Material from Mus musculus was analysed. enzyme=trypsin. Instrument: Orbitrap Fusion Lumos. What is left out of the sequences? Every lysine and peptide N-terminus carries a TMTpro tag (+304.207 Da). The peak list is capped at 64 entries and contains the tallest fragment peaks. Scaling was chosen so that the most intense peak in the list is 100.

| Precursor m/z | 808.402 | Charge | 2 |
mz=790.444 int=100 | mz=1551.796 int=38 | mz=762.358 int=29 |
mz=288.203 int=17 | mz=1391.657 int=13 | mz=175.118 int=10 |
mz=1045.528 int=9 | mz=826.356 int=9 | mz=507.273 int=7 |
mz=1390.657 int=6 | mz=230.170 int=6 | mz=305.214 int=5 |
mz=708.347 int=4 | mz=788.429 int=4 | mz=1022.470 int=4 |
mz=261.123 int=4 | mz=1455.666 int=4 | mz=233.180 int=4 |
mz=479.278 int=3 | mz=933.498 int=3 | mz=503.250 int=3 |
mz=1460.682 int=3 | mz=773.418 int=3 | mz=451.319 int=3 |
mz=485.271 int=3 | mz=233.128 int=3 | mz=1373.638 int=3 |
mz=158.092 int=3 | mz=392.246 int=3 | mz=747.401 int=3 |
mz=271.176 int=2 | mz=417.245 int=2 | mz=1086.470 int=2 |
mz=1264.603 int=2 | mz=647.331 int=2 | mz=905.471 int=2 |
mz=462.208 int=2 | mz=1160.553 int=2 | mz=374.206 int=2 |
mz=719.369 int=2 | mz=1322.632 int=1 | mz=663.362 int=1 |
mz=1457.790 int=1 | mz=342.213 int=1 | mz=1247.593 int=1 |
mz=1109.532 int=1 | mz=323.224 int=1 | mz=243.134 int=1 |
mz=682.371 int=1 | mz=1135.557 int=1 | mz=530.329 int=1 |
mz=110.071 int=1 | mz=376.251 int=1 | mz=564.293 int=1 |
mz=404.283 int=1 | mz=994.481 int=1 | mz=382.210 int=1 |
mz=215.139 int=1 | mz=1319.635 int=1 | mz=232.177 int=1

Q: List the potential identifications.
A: SDGM[Oxidation]DPYIELR - 0.99

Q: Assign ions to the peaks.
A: [(790.444, "y6"), (762.358, "b5-CH4SO"), (288.203, "y2"), (175.118, "y1"), (1045.528, "y9-CH4SO"), (826.356, "b5"), (507.273, "b2"), (305.214, "whole tag"), (1022.470, "b7-CH4SO"), (261.123, "PY internal"), (479.278, "a2"), (503.250, "PYIE internal"), (773.418, "y6-NH3"), (233.128, "PY-CO internal"), (158.092, "y1-NH3"), (392.246, "b1"), (271.176, "y2-NH3"), (417.245, "y3"), (1086.470, "b7"), (1264.603, "b9-CH4SO"), (647.331, "b4-CH4SO"), (905.471, "y7"), (1160.553, "y10-CH4SO"), (374.206, "PYI internal"), (1109.532, "y9"), (243.134, "IE internal"), (1135.557, "b8-CH4SO"), (530.329, "y4"), (564.293, "b3"), (215.139, "IE-CO internal")]

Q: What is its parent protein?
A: Chemokine subfamily B Cys-X-Cys (Ppbp, Q9EQI5), residues 41 to 51.

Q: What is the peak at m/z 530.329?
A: m/z 530.329 = y4; the last 4 residues (IELR), charge 1+.